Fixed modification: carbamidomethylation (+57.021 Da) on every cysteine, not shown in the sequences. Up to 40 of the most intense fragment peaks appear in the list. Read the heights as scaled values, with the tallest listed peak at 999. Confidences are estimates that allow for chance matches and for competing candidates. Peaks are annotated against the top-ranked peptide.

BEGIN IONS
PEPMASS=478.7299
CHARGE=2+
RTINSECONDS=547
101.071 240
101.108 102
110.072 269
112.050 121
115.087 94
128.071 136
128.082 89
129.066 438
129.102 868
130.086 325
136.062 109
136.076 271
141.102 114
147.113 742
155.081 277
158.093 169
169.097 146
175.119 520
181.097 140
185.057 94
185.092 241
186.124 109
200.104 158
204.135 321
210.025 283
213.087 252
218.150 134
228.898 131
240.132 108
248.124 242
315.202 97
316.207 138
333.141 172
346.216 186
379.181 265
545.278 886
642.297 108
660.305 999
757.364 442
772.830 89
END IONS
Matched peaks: [(660.305, "y(6)"), (545.278, "y(5)"), (175.119, "y(1)"), (757.364, "y(7)"), (129.066, "b(2)"), (379.181, "y(7)^2"), (101.071, "a(2)"), (158.093, "y(1)-NH3"), (200.104, "b(3)"), (642.297, "y(6)-H2O")]
ID: AGAPDGNQAR
How sure: 0.99
Mods: none
Theoretical neutral mass: 955.4472 Da
Bond coverage: 5 of 9
From protein: Methionine--tRNA ligase, mitochondrial (MetRS-m, Q9VFL5)
Measured neutral mass: 955.445 Da
Stretches of unproven order: A1-G2, G6-A9

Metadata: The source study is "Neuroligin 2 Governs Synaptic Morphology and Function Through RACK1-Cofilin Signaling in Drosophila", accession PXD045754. Derived from Drosophila melanogaster. The study asks how Drosophila Neuroligin 2 (DNlg2) controls F-actin assembly at the neuromuscular junction. Mass spectrometry was used to find DNlg2-interacting proteins. One experiment used GFP-Trap pull-down of EGFP-tagged DNlg2 against a GFP-only control. The other used GST pull-downs of the extracellular and intracellular DNlg2 fragments incubated with adult fly head lysate. Recorded for this sample: extract: affinity pull-down. enzyme=trypsin. Recorded with HCD fragmentation (instrument: Q Exactive).